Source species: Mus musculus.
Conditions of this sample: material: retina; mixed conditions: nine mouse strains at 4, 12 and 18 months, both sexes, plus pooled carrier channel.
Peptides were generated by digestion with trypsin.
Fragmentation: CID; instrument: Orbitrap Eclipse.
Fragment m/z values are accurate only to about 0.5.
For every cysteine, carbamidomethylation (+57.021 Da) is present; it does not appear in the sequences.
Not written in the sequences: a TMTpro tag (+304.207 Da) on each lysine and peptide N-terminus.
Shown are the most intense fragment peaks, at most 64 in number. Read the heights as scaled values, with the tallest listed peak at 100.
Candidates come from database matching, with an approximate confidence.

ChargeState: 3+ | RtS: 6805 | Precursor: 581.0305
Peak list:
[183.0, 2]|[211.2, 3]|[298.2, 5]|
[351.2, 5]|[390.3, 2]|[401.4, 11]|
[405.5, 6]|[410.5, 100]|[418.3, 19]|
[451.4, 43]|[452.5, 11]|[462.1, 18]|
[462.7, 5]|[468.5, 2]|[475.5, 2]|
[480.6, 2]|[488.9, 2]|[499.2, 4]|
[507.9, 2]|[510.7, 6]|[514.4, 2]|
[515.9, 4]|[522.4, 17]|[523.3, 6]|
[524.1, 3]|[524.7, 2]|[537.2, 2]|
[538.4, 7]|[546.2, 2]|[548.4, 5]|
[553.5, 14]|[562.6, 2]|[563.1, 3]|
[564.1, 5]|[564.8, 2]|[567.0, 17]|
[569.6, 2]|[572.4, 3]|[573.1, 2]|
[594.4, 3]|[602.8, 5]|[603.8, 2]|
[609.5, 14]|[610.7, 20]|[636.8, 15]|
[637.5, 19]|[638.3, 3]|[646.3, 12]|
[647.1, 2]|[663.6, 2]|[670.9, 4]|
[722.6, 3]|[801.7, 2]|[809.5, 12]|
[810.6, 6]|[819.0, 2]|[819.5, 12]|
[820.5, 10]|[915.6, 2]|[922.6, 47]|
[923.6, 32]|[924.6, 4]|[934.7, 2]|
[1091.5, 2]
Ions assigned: y5-H2O²⁺ (401.4), y5²⁺ (410.5), y1 (451.4), y1 M+1 (452.5), b5²⁺ (462.1), y2 (522.4), b7²⁺ (567.0), y3 (609.5), b8²⁺ (610.7), b9-H2O²⁺ (636.8), b9²⁺ (646.3), y4 (722.6), b4 (809.5), b4 M+1 (810.6), y5 (819.5), b5 (922.6), b5 M+1 (923.6)
Sequence: DLYLIPLSAK
Estimated confidence: 0.98
Lower-ranked matches: n/a
Calculated mass: 1740.0683 Da; Share of listed intensity explained: 67%; Backbone bonds with an ion: 6 of 9; Neutral mass: 1740.070 Da